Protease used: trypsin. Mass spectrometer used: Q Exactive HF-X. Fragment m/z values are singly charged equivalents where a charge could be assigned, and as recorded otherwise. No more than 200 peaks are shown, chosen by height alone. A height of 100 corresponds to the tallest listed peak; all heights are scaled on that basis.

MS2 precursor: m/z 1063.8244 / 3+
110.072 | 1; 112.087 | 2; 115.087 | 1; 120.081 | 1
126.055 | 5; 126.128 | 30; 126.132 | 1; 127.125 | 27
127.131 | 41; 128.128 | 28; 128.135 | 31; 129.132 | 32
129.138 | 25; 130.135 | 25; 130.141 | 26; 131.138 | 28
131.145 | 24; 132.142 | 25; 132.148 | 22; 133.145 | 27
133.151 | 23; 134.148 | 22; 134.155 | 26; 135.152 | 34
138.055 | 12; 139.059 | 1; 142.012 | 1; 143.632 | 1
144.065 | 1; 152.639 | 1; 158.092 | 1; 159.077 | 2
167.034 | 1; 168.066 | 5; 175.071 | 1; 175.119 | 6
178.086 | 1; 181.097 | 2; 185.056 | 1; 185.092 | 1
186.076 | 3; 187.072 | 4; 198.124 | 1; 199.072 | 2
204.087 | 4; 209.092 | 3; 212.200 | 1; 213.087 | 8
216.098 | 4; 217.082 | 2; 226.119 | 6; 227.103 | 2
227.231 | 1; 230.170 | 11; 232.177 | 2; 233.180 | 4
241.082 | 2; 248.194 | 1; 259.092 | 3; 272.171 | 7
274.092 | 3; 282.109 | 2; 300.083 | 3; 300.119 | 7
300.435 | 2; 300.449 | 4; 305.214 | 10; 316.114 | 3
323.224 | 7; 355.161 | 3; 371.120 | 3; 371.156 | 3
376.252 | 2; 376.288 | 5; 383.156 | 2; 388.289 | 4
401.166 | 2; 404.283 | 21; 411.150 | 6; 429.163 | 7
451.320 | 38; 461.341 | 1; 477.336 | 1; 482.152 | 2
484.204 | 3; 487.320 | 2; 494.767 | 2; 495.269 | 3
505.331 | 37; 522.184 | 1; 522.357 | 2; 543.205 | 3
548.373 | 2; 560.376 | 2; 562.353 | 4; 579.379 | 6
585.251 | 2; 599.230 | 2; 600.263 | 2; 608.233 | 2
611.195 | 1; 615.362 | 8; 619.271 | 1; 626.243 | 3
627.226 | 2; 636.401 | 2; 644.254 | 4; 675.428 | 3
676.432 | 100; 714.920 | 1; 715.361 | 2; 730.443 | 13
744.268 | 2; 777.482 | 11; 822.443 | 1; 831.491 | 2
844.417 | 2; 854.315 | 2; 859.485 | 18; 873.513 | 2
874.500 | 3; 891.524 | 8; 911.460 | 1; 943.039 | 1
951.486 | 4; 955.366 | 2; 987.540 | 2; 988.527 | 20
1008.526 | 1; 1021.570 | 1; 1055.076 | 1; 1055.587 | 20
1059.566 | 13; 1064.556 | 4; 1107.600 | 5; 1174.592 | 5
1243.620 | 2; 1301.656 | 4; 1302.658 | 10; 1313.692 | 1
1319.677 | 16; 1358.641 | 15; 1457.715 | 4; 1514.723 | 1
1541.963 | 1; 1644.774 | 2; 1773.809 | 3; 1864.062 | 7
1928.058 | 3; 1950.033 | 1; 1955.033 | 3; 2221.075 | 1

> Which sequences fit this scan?
(+304.21)-VTPQEEADS(+79.97)DVGEEPDSENTPQK(+304.21), very strong, 99%

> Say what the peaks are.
{"126.128": "reporter ion", "126.132": "reporter ion", "127.125": "reporter ion", "127.131": "reporter ion", "128.128": "reporter ion", "128.135": "reporter ion", "129.132": "reporter ion", "129.138": "reporter ion", "130.135": "reporter ion", "130.141": "reporter ion", "131.138": "reporter ion", "131.145": "reporter ion", "132.142": "reporter ion", "132.148": "reporter ion", "133.145": "reporter ion", "133.151": "reporter ion", "134.148": "reporter ion", "134.155": "reporter ion", "135.152": "reporter ion", "159.077": "internal-AD-CO", "185.092": "internal-PD-CO", "187.072": "internal-AD", "198.124": "internal-PQ-CO", "199.072": "internal-SE-H2O", "209.092": "internal-EP-H2O", "213.087": "internal-PD", "216.098": "internal-NT", "217.082": "internal-SE", "226.119": "internal-PQ", "227.103": "internal-EP", "241.082": "internal-EE-H2O", "259.092": "internal-EE", "282.109": "internal-PDS-H2O", "300.119": "internal-PDS", "305.214": "tag ion", "316.114": "internal-EAD", "355.161": "internal-PQE", "376.288": "a1", "401.166": "internal-DVGE", "404.283": "b1", "429.163": "internal-EPDS", "451.320": "y1", "477.336": "a2", "484.204": "internal-PQEE", "487.320": "b2-H2O", "505.331": "b2", "543.205": "internal-PDSEN", "562.353": "y2-NH3", "579.379": "y2", "644.254": "internal-PDSENT", "676.432": "y3", "730.443": "b4", "777.482": "y4", "831.491": "a5", "859.485": "b5", "873.513": "y5-H2O", "874.500": "y5-NH3", "891.524": "y5", "988.527": "b6", "1059.566": "b7", "1107.600": "y7", "1174.592": "b8", "1243.620": "b9-H3PO4", "1301.656": "y9-H2O", "1302.658": "y9-NH3", "1319.677": "y9", "1358.641": "b10-H3PO4", "1457.715": "b11-H3PO4", "1514.723": "b12-H3PO4"}

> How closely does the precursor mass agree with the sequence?
The calculated value is m/z 1063.8250, and the resulting error is -0.6 ppm.

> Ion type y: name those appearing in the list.
y1, y2, y3, y4, y5, y7 and y9.

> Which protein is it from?
FYVE, RhoGEF and PH domain-containing protein 3 (FGD3, Q5JSP0), residues 120 to 142.